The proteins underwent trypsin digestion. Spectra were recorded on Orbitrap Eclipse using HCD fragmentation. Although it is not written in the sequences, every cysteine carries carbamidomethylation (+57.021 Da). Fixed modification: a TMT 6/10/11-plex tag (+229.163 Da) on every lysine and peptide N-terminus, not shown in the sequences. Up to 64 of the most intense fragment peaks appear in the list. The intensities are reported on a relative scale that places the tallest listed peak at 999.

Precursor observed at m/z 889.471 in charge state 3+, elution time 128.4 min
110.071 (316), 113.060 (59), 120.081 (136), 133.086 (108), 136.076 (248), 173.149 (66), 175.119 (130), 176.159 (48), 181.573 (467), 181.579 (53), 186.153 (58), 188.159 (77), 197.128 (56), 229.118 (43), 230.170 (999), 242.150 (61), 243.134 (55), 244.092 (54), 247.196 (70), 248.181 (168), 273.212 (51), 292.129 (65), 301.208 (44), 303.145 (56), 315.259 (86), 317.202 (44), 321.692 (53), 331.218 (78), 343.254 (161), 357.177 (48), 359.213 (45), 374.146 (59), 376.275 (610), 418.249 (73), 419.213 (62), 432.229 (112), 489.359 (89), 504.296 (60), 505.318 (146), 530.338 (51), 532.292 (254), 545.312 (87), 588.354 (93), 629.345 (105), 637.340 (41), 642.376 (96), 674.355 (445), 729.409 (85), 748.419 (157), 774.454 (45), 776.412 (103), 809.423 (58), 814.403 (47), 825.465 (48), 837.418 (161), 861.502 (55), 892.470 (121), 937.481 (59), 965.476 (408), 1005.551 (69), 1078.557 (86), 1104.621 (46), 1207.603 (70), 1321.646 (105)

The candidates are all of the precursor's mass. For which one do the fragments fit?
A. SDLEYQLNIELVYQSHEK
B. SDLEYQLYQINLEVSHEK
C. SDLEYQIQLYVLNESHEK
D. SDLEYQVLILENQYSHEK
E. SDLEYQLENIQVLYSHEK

E, sequence SDLEYQLENIQVLYSHEK. Matched b and y ions per candidate: 12 for A, 12 for B, 12 for C, 12 for D and 17 for E.

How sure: confident
Assigned peaks:
y1+	376.275
y2+	505.318
y3+	642.376
y3++	321.692
y4+	729.409
y5+	892.470
y6+	1005.551
y7+	1104.621
b1+	317.202
b2+	432.229
b3+	545.312
b4+	674.355
b5+	837.418
b6+	965.476
b7+	1078.557
b8+	1207.603
b9+	1321.646
a5+	809.423
a6+	937.481
internal DL	229.118
internal QL	242.150
internal LE	243.134
internal EN	244.092
internal YQ	292.129
internal LEN	357.177
H immonium	110.071
Y immonium	136.076
whole tag	230.170